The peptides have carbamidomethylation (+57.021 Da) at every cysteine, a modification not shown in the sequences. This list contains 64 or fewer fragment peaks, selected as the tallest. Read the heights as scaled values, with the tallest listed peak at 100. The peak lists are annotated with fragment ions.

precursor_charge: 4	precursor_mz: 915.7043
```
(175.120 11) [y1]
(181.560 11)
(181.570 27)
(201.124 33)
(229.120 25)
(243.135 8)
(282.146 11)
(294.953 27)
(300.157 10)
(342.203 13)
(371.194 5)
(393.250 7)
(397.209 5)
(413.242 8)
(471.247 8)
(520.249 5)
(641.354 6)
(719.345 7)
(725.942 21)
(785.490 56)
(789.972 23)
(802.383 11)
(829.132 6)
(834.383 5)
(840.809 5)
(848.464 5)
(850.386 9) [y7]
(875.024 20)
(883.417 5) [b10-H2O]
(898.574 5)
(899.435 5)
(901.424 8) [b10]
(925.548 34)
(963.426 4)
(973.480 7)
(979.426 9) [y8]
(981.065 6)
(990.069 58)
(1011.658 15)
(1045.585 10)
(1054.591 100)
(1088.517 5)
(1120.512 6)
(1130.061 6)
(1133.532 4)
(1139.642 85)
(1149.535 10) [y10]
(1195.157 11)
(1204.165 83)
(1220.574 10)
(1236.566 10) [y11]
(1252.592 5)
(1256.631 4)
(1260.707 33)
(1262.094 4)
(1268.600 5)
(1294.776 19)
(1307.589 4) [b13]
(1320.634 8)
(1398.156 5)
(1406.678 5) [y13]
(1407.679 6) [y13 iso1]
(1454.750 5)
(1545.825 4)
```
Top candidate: STATGPSEAVWYGPPK[Acetyl]AANLGGVAVSGLEM[Oxidation]AQNSQR (weak, 60%)

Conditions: Organism of origin: Saccharomyces cerevisiae. The sample: material: cells; medium: medium lacking leucine and uracil. The protein sample was treated with trypsin for digestion. Which instrument and fragmentation? Orbitrap Eclipse and HCD.